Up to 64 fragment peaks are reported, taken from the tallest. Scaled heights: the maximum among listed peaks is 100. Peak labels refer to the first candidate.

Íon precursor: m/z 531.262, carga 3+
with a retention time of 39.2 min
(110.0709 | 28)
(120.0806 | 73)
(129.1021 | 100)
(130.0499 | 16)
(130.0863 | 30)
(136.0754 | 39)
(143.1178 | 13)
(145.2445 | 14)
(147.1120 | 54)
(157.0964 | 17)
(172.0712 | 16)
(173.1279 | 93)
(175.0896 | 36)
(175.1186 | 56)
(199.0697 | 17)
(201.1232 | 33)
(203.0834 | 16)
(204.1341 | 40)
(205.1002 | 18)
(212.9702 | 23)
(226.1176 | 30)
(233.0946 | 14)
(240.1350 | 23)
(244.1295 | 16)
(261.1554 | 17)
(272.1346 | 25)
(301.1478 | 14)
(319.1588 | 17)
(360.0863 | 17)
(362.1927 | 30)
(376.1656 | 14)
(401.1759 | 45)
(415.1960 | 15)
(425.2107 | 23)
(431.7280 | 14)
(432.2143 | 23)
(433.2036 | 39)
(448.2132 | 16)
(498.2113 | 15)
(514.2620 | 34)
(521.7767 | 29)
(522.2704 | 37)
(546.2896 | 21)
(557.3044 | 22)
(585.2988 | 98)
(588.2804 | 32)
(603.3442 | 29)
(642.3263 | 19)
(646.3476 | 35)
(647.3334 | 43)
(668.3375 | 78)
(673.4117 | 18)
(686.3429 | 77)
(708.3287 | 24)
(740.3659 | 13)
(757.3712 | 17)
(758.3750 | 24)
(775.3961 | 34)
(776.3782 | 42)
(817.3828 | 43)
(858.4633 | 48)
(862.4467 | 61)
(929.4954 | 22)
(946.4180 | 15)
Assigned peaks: 147.1120: y1; 204.1341: y2; 432.2143: y4; 646.3476: y6; 775.3961: y7; 272.1346: b2; 401.1759: b3; 514.2620: b4; 585.2988: b5; 686.3429: b6; 817.3828: b7; 946.4180: b8; 129.1021: y1-H2O; 130.0863: y1-NH3; 301.1478: y3-NH3; 415.1960: y4-NH3; 757.3712: y7-H2O; 758.3750: y7-NH3; 668.3375: b6-H2O; 557.3044: a5
Best hit: RDEIATMETINNGK [99%]
PTMs: none
Molecular formula: C64H110N20O25S
Theoretical neutral mass: 1590.7672 Da
Bonds covered: 10 of 13
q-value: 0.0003
Organism: Bos taurus
Precursor neutral mass: 1590.764 Da
Order taken from the database: R1-D2, T9-I10

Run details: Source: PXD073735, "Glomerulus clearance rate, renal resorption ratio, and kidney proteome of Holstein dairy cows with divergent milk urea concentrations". The sample comes from Bos taurus. Experimental condition: strain: German Holstein; material: kidney cortex and medulla; medium: total mixed ration, 15% crude protein. Protease for the digest: trypsin. Analysis was carried out on Q Exactive HF.